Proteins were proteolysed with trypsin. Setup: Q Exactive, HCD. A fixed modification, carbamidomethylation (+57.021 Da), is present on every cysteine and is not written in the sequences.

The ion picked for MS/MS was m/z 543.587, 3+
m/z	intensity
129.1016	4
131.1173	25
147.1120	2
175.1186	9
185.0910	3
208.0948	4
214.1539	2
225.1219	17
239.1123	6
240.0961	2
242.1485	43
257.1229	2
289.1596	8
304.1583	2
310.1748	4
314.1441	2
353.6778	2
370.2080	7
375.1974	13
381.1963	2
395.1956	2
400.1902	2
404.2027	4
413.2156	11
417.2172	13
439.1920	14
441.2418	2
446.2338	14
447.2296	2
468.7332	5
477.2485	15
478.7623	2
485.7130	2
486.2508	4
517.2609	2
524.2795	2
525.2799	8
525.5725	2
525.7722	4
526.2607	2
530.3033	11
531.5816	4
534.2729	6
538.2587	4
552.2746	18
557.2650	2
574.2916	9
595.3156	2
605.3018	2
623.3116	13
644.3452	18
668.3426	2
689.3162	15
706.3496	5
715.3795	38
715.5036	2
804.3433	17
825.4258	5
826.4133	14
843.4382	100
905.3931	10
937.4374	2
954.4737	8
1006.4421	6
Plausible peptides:
  HTEAIATTDDQAAER (99%)
Modifications: none; Formula: C65H105N21O28; Theoretical neutral mass: 1627.7438 Da; Cleavages seen: 12 of 14; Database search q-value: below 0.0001; Neutral mass: 1627.739 Da; Residues the ladder does not order: H1-T2, E3-A4
Matched peaks: 175.1186 is y1, 304.1583 is y2, 375.1974 is y3, 446.2338 is y4, 574.2916 is y5, 689.3162 is y6, 804.3433 is y7, 905.3931 is y8, 1006.4421 is y9, 239.1123 is b2, 439.1920 is b4, 552.2746 is b5, 623.3116 is b6, 557.2650 is y5-NH3, 605.3018 is b6-H2O, 706.3496 is b7-H2O, 353.6778 is b7-H2O++, 404.2027 is b8-H2O++, 524.2795 is a5, 595.3156 is a6
Further peaks fit a co-eluting peptide: LQQANLQNR, 2+, precursor 542.79. Ions: 242.1485 is b2, 289.1596 is y2, 370.2080 is b3, 417.2172 is y3, 441.2418 is b4, 530.3033 is y4, 644.3452 is y5, 715.3795 is y6, 843.4382 is y7